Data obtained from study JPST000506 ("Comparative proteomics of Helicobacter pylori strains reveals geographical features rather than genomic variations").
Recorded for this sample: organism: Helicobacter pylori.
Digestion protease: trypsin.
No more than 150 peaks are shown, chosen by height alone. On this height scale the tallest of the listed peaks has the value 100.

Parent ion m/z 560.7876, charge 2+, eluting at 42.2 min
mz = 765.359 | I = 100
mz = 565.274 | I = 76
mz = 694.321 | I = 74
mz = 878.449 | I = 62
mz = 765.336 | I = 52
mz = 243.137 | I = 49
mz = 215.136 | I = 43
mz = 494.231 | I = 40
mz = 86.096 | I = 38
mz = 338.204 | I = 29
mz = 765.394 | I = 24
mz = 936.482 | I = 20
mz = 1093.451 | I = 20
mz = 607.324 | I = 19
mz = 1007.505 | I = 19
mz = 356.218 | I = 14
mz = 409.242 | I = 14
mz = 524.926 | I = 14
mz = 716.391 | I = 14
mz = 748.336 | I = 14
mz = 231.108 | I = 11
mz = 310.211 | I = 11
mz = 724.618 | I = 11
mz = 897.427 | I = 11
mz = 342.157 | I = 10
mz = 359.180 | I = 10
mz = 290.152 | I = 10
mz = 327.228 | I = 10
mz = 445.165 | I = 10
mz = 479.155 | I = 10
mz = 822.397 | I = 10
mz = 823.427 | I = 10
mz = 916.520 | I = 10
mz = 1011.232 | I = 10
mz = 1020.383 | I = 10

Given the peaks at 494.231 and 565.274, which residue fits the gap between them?
gap=71.043; residue=alanine (A); residue mass=71.037

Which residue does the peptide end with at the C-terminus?
Arginine (R).

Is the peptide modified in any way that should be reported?
No, there is none to report.

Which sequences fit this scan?
ELIAEAGFDR [confident, 99%]

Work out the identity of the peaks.
86.096 imm(L/I) | 215.136 a2 | 243.137 b2 | 290.152 y2 | 338.204 b3-H2O | 356.218 b3 | 409.242 b4-H2O | 494.231 y4 | 565.274 y5 | 694.321 y6 | 748.336 y7-NH3 | 765.359 y7 | 878.449 y8